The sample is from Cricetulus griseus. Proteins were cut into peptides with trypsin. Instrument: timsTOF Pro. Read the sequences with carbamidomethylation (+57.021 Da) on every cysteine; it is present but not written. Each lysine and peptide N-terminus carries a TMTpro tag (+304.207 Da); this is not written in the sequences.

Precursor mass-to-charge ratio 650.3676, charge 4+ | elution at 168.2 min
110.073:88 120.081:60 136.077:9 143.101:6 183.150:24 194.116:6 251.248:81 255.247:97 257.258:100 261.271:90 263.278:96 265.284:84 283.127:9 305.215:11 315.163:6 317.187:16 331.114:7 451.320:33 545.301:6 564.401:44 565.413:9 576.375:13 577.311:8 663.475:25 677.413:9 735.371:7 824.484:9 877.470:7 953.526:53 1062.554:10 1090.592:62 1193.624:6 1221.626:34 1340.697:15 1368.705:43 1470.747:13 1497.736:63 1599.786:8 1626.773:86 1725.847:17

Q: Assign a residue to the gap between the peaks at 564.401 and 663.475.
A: Observed difference: 99.074. Matching residue: valine (V). Residue mass: 99.068.

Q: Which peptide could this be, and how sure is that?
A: ASITFEHMFEEVPIVIK
ID confidence: 0.99
Other possibilities: n/a

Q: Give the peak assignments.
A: 110.073 immonium H | 120.081 immonium F | 305.215 whole tag | 451.320 y1 | 564.401 y2 | 576.375 b3 | 663.475 y3 | 677.413 b4 | 824.484 b5 | 953.526 b6 | 1090.592 b7 | 1193.624 a8 | 1221.626 b8 | 1340.697 a9 | 1368.705 b9 | 1497.736 b10 | 1626.773 b11 | 1725.847 b12

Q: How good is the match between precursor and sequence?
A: Theoretical m/z 650.3679; mass error -0.4 ppm.

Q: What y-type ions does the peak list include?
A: y1, y2 and y3.

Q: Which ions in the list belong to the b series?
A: b3, b4, b5, b6, b7, b8, b9, b10, b11 and b12.